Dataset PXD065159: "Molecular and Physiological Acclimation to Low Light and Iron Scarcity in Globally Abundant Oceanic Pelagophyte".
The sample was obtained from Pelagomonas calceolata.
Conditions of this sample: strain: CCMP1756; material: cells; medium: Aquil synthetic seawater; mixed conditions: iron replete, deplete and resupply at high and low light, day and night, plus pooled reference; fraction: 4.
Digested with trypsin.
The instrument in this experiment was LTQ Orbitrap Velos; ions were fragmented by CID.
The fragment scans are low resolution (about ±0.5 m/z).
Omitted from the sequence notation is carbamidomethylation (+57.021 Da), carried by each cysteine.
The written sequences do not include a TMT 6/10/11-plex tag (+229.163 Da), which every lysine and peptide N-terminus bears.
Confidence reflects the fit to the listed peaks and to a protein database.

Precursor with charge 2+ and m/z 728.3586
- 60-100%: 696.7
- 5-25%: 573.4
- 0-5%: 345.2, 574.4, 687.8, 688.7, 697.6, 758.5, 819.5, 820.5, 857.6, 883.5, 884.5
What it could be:
* DLDGQVYNM(ox)R | 0.90
PTMs: oxidation on M9
Matched intensity: 15%
Neutral mass: 1454.703 Da
Order taken from the database: L2-D3, G4-Q5, Y7-R10
Matched peaks:
- b1, 345.2
- b3, 573.4
- b3 isotope, 574.4
- b5, 758.5
- b6, 857.6
- y7, 883.5
- y7 isotope, 884.5